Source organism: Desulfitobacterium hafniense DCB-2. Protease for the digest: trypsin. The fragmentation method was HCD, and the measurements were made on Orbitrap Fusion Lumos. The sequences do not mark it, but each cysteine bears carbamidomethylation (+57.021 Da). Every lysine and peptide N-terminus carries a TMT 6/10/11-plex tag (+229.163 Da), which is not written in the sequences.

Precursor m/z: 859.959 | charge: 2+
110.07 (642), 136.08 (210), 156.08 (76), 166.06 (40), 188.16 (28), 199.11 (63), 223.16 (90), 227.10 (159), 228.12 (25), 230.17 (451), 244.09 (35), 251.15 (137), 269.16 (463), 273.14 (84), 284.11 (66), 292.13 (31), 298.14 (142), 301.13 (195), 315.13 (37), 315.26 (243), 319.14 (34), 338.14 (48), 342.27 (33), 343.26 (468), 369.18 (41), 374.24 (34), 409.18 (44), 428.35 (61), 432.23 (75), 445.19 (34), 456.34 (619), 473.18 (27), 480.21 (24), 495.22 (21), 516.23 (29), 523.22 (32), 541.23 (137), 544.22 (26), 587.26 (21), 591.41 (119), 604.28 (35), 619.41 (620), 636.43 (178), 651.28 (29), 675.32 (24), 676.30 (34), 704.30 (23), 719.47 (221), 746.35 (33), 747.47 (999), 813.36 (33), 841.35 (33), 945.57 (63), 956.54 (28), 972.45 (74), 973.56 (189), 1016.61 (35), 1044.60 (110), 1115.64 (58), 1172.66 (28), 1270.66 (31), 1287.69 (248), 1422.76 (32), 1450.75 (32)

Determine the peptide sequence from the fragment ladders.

The uncharged mass of the precursor at m/z 859.959 (2+) is 1717.903 Da.

y series, reading in from the C-terminus, initial value water plus a proton (19.018):
y2 269.16: +250.14 = perhaps H + L/I (order unknown)
y3 432.23: +163.07 = Y
y5 604.28: +172.05 = perhaps D + G (order unknown)
y6 675.32: +71.04 = A
y7 746.35: +71.03 = A
y9 972.45: +226.10 = perhaps E + P (order unknown)
The last y ion falls 746.46 short of MH+, which corresponds to perhaps C(+57.02) + K(+229.16), after taking off the terminal +229.16 (order unknown)

b ladder, read from the N-terminal end, beginning with a proton (1.007):
b1 343.26: +342.25 = L/I with the terminal +229.16
b2 456.34: +113.08 = L/I
b3 619.41: +163.07 = Y
b4 747.47: +128.06 = Q
b6 973.56: +226.09 = perhaps E + P (order unknown)
b7 1044.60: +71.04 = A
b8 1115.64: +71.04 = A
b9 1172.66: +57.02 = G
b10 1287.69: +115.03 = D
b11 1450.75: +163.06 = Y
Spacing between the final b ion and MH+ minus water: 250.15 = perhaps H + L/I (order unknown)

Together the steps give LLYQ[226.09]AAGDY[250.14], with each open stretch written as its mass. Leu and Ile weigh the same, so both are written L.

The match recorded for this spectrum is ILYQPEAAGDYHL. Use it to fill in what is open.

PE weighs 226.095, for the gap of 226.09.
HL weighs 250.143, for the gap of 250.14.
Calculated mass 1717.888 Da; observed 1717.903 Da.

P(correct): 99%
Assigned peaks:
- 269.16: y2
- 432.23: y3
- 604.28: y5
- 675.32: y6
- 746.35: y7
- 972.45: y9
- 343.26: b1
- 456.34: b2
- 619.41: b3
- 747.47: b4
- 973.56: b6
- 1044.60: b7
- 1115.64: b8
- 1172.66: b9
- 1287.69: b10
- 1450.75: b11
- 251.15: y2-H2O
- 956.54: b6-NH3
- 1270.66: b10-NH3
- 315.26: a1
- 428.35: a2
- 591.41: a3
- 719.47: a4
- 945.57: a6
- 1016.61: a7
- 1422.76: a11
- 199.11: int PE-CO
- 227.10: int PE
- 244.09: int AGD
- 273.14: int YH-CO
- 292.13: int YQ
- 298.14: int PEA
- 301.13: int YH
- 315.13: int AAGD
- 369.18: int PEAA
- 473.18: int GDYH
- 541.23: int PEAAGD
- 110.07: imm(H)
- 136.08: imm(Y)
- 230.17: whole tag